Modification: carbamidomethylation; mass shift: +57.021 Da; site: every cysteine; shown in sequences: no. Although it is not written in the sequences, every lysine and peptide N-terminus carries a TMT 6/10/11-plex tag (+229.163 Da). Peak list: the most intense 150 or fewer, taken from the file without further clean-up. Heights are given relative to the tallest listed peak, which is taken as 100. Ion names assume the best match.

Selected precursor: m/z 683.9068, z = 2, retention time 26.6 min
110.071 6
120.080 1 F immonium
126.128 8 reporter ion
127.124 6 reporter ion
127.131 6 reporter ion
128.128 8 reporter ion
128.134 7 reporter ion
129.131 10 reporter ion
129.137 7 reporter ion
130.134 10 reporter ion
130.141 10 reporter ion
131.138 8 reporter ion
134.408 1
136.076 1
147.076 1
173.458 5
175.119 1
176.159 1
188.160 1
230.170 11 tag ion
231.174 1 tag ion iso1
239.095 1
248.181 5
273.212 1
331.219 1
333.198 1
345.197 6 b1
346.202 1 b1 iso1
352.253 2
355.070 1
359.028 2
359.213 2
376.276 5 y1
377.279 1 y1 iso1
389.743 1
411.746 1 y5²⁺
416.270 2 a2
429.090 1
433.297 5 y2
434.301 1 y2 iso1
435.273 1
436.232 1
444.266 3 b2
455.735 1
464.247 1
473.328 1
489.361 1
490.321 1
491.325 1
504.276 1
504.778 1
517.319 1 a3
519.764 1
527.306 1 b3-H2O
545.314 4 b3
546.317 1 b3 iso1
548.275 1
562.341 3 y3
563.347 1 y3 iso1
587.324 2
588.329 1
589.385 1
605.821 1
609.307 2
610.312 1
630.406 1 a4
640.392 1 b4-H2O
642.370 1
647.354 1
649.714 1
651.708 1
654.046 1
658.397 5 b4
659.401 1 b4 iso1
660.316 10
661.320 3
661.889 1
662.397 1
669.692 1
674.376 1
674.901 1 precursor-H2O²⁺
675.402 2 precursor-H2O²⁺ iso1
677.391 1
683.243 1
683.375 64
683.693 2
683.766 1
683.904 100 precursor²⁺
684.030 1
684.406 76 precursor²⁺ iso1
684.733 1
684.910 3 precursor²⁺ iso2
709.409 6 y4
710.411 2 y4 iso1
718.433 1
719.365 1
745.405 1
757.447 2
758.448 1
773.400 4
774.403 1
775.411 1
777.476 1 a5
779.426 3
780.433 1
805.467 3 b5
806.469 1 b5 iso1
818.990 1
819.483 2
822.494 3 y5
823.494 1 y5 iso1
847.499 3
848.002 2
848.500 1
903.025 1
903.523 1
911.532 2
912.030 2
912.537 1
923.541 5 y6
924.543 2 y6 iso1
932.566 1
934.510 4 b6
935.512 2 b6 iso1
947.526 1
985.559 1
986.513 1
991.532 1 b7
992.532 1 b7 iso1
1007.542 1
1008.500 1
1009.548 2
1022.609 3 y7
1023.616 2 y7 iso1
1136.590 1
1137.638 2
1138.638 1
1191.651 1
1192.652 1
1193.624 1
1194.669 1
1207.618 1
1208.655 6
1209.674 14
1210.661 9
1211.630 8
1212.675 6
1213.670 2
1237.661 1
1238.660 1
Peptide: DVTLFEGK (99%)
Elemental formula: C57[13C]8H105N11[15N]2O18 | Intensity explained: 61% | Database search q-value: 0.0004 | Protein: Queuosine 5'-phosphate N-glycosylase/hydrolase (QNG1, Q5T6V5) | Location: 194-201 | Taxon: Homo sapiens | Observed mass: 1365.799 Da | Order taken from the database: none

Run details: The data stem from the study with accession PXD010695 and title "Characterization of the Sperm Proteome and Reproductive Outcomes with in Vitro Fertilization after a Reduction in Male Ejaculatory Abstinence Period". The sample derives from Homo sapiens. The sample: material: sperm from semen; clinical group: normal. Proteins were cut into peptides with trypsin. For these measurements the instrument was Orbitrap Fusion and fragmentation was done by HCD.